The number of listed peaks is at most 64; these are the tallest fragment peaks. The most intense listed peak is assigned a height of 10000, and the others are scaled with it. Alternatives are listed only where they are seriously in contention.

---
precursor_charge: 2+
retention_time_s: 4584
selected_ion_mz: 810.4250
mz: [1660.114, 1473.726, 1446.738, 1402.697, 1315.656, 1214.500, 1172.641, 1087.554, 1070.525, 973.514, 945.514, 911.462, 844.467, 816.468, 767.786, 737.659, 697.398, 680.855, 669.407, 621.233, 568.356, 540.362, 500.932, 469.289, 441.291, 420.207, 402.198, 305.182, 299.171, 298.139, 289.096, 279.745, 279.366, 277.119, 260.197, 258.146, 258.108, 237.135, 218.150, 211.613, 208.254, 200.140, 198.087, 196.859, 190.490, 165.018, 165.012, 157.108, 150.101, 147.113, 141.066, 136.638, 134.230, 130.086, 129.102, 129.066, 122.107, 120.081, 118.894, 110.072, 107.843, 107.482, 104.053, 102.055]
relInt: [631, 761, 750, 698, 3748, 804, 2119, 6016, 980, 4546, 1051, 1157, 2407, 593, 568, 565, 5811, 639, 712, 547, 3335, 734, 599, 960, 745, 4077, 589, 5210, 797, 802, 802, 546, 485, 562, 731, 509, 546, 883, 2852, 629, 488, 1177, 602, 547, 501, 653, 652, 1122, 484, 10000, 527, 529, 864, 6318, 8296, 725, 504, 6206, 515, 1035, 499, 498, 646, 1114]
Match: RQALVEFENIDSAK, confident, 99%
Mods: none | Intensity explained: 75% | Protein: Heterogeneous nuclear ribonucleoprotein L-like (Hnrnpll, Q921F4) | Residues: 161-174 | Species: Mus musculus | Stretches of unproven order: R1-L4
Assigned peaks: y1 at 147.11; y2 at 218.15; y3 at 305.18; y4 at 420.21; b4 at 469.29; b5 at 568.36; b6 at 697.40; b7 at 844.47; b8 at 973.51; b9 at 1087.55; b11 at 1315.66; b12 at 1402.70; b13 at 1473.73; y1-H2O at 129.10; y1-NH3 at 130.09; y2-H2O at 200.14; y4-H2O at 402.20; b9-NH3 at 1070.53; a4 at 441.29; a5 at 540.36; a6 at 669.41; a7 at 816.47; a8 at 945.51; int(EF) at 277.12; imm. E at 102.06; imm. F at 120.08

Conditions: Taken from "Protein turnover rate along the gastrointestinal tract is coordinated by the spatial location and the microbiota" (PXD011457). The sample under study is from Mus musculus. Conditions of this sample: fraction: SAX fraction pH 11. The peptides come from proteins digested with trypsin. Tandem mass spectra were obtained by HCD.